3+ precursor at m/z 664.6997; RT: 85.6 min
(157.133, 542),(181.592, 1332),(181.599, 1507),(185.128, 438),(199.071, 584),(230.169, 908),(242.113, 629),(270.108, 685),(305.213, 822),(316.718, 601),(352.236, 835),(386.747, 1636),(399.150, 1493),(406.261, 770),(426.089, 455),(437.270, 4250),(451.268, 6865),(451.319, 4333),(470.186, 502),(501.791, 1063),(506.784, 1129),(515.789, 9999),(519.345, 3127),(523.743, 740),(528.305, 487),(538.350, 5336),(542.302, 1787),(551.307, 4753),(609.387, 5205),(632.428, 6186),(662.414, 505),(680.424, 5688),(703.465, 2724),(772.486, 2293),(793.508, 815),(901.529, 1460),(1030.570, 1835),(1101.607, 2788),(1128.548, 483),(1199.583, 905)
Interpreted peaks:
157.133 internal LA-CO
185.128 internal LA
305.213 whole tag
406.261 b1
426.089 internal S[Phospho]EE
451.319 y1
519.345 b2
538.350 y2
609.387 y3
632.428 b3
662.414 y4-H2O
680.424 y4
703.465 b4
772.486 b5-H3PO4
793.508 y5
901.529 b6-H3PO4
1030.570 b7-H3PO4
1101.607 b8-H3PO4
1128.548 b7
1199.583 b8
Interpretation: [TMTpro]-TLLAS[Phospho]EEAIAASK[TMTpro], probability 99%
Elemental formula: C72[13C]14H149N16[15N]4O30P
Theoretical neutral mass: 1991.0837 Da
Intensity explained: 53%
Backbone bonds with an ion: 10 of 12
Source protein: Myomesin-1 (Myom1, Q62234)
Position in protein: 181-193
Species: Mus musculus
Order taken from the database: S5-E7

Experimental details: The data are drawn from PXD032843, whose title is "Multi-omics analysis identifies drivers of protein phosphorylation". The sample was obtained from Mus musculus. The sample: strain: Collaborative Cross strains (mixed in multiplex); material: heart; treatment: fasted 6 hours; extract: Fe-NTA phosphopeptide enrichment; multiplexed samples: male and female mice of 58 Collaborative Cross strains plus pooled reference. Cleavage enzyme: trypsin. Fragmentation technique: HCD.